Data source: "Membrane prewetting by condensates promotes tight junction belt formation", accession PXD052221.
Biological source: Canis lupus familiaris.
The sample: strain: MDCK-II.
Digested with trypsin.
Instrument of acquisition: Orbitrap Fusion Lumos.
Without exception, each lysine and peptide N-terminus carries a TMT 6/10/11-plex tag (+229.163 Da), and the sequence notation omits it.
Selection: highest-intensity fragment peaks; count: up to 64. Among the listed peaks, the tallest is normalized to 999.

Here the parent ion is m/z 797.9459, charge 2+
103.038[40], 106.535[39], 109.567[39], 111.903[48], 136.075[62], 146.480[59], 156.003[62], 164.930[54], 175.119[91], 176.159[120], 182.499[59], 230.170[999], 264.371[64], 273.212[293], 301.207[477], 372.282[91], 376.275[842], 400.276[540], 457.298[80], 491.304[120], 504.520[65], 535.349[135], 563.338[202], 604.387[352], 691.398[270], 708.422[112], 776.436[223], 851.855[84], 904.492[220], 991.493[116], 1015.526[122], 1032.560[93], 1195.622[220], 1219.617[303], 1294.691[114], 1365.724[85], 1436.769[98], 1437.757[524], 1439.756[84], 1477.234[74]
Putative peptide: AVYQQGDLDK
Certainty: 99%
Could also be: -
Mods: only the fixed ones; Molecular formula: C65[13C]8H117N15[15N]2O22; Calculated monoisotopic mass: 1593.8768 Da; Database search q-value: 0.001; From protein: Prolyl 4-hydroxylase subunit alpha-1 (P4HA1, A0A8C0PSC4); Protein positions: 214-223; Measured neutral mass: 1593.877 Da; Specificity: one end was not made by the enzyme; Order not shown by the fragments: G6-D7
Identified fragments: 136.075 immonium Y, 230.170 intact tag, 273.212 a1, 301.207 b1, 372.282 a2, 376.275 y1, 400.276 b2, 491.304 y2, 535.349 a3, 563.338 b3, 604.387 y3, 691.398 b4, 776.436 y5, 904.492 y6, 1015.526 y7-NH3, 1032.560 y7, 1195.622 y8, 1219.617 b9, 1294.691 y9